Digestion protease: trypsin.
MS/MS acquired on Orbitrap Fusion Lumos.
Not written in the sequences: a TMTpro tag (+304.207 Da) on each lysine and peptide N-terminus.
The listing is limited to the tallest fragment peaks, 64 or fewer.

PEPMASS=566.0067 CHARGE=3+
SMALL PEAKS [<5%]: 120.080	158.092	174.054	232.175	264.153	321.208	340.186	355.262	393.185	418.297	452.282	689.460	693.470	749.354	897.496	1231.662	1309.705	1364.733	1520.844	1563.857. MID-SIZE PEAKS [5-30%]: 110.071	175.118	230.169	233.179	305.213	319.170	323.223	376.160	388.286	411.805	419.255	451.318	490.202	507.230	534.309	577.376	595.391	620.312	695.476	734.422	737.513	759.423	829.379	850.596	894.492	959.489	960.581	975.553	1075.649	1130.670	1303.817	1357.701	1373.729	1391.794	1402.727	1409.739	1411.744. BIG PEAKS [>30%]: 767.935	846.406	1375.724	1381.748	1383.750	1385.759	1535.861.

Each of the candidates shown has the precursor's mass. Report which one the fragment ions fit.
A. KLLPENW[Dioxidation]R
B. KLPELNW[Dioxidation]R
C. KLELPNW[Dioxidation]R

KLPELNW[Dioxidation]R, choice B.

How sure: 0.90
Peak assignments:
175.12 y1
393.19 y2
507.23 y3
620.31 y4
749.35 y5
846.41 y6
959.49 y7
737.51 b1
850.60 b2
595.39 b5²⁺
1303.82 b6
158.09 y1-NH3
376.16 y2-NH3
490.20 y3-NH3
829.38 y6-NH3
340.19 int. LPE
305.21 whole tag